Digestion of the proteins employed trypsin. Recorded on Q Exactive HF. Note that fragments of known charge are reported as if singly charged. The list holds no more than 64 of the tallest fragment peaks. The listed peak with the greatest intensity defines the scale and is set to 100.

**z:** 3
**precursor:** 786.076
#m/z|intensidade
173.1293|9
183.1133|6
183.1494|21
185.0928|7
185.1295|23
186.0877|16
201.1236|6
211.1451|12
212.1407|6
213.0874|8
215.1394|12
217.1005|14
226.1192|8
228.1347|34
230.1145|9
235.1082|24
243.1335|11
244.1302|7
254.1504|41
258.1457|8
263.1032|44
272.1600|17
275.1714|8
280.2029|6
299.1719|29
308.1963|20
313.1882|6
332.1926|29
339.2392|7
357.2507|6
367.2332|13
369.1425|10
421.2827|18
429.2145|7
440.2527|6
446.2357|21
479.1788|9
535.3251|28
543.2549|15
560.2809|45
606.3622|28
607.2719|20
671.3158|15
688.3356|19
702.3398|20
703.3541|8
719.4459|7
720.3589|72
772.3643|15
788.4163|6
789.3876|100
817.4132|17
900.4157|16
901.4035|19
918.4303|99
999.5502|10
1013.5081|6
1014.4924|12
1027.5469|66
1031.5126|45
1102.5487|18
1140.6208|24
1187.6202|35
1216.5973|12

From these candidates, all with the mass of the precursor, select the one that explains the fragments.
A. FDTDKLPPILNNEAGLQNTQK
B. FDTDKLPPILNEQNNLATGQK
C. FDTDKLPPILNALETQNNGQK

It's C: FDTDKLPPILNALETQNNGQK. Looking at matched b and y ions, we get 11 for A, 11 for B and 17 for C.

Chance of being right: 0.99
Marked peaks:
* 275.1714 = y2
* 332.1926 = y3
* 446.2357 = y4
* 560.2809 = y5
* 688.3356 = y6
* 789.3876 = y7
* 918.4303 = y8
* 1031.5126 = y9
* 1102.5487 = y10
* 1216.5973 = y11
* 263.1032 = b2
* 479.1788 = b4
* 607.2719 = b5
* 720.3589 = b6
* 817.4132 = b7
* 1027.5469 = b9
* 1140.6208 = b10
* 258.1457 = y2-17
* 429.2145 = y4-17
* 543.2549 = y5-17
* 671.3158 = y6-17
* 772.3643 = y7-17
* 900.4157 = y8-18
* 901.4035 = y8-17
* 1013.5081 = y9-18
* 1014.4924 = y9-17
* 702.3398 = b6-18
* 235.1082 = a2
* 999.5502 = a9
* 183.1494 = internal LP-28
* 185.1295 = internal AL
* 186.0877 = internal NA
* 211.1451 = internal LP
* 215.1394 = internal LE-28
* 228.1347 = internal LN
* 230.1145 = internal TQ
* 243.1335 = internal LE
* 244.1302 = internal DK
* 299.1719 = internal LNA
* 308.1963 = internal LPP
* 339.2392 = internal KLP
* 421.2827 = internal LPPI
* 535.3251 = internal PPILN
* 606.3622 = internal PPILNA